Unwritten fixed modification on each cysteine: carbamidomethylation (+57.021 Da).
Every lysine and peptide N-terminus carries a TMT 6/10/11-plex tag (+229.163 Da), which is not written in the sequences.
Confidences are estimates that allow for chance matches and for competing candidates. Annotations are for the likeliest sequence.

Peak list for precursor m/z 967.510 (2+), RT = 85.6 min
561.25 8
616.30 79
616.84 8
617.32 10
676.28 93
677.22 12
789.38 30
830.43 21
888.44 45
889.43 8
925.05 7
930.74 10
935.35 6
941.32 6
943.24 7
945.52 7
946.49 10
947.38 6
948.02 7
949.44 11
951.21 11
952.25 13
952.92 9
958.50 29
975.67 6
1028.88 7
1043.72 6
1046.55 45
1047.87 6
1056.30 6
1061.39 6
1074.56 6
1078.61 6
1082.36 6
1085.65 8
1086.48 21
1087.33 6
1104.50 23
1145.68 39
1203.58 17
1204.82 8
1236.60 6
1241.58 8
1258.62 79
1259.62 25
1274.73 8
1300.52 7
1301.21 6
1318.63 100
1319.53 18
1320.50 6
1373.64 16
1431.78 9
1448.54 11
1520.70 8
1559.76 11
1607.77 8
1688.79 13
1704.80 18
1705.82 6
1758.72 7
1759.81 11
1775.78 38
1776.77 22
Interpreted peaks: 561.25 b_3 | 616.30 y_5 | 676.28 b_4 | 677.22 b_4 iso1 | 789.38 b_5 | 830.43 y_7 | 888.44 b_6 | 889.43 b_6 iso1 | 958.50 prec-H2O 2+ | 975.67 b_7 | 1046.55 y_9 | 1086.48 b_8-H2O | 1087.33 b_8-H2O iso1 | 1104.50 b_8 | 1145.68 y_10 | 1203.58 b_9 | 1241.58 y_11-NH3 | 1258.62 y_11 | 1259.62 y_11 iso1 | 1300.52 b_10-H2O | 1318.63 b_10 | 1319.53 b_10 iso1 | 1373.64 y_12 | 1431.78 b_11 | 1520.70 y_13 | 1559.76 b_12 | 1607.77 y_14 | 1688.79 b_13 | 1759.81 b_14
Peptide call: PSFDIVSEVDLQEAR (0.99)
Molecular formula: C82[13C]4H137N20[15N]O29; Explained intensity: 71%; Protein: Nucleotide-binding protein YajQ (yajQ, P0A8E9); Species: Escherichia coli; Neutral mass: 1933.005 Da

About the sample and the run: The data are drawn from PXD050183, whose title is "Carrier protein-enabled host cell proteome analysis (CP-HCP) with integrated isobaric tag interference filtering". The sample analysed here came from Escherichia coli. The sample: strain: DH5-alpha; material: cell lysate digest; medium: LB broth. Proteolytic enzyme: trypsin. These are CID spectra acquired on Orbitrap Fusion. Fragment tolerance: 0.5 m/z.